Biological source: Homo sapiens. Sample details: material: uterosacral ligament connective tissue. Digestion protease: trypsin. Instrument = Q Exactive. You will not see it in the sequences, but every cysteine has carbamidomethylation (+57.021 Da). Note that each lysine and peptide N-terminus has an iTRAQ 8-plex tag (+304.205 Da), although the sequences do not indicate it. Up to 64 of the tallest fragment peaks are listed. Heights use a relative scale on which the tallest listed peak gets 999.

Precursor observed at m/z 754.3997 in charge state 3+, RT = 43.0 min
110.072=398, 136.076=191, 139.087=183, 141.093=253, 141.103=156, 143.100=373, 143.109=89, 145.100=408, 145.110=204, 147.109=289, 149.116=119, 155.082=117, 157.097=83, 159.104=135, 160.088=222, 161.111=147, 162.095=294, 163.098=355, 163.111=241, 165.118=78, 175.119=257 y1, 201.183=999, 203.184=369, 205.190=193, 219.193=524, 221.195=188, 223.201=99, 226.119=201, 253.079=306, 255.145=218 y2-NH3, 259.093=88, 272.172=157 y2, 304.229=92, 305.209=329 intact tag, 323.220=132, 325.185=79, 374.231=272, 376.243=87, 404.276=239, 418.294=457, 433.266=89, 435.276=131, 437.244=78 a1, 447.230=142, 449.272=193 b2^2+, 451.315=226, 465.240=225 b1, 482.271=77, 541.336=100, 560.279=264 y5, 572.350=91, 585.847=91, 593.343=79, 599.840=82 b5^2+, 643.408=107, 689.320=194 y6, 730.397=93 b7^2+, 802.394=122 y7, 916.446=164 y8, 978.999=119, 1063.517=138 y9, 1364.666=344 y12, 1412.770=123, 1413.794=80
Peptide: CKPGFFNLESSNPR
Chance of being right: 99%
Alternatives: none
Elemental formula: C86[13C]14H157N27[15N]2O28S; Calculated monoisotopic mass: 2260.1884 Da; Explained intensity: 22%; Source protein: Laminin subunit gamma-1 (LAMC1, P11047); Residues: 477-490; Observed mass: 2260.177 Da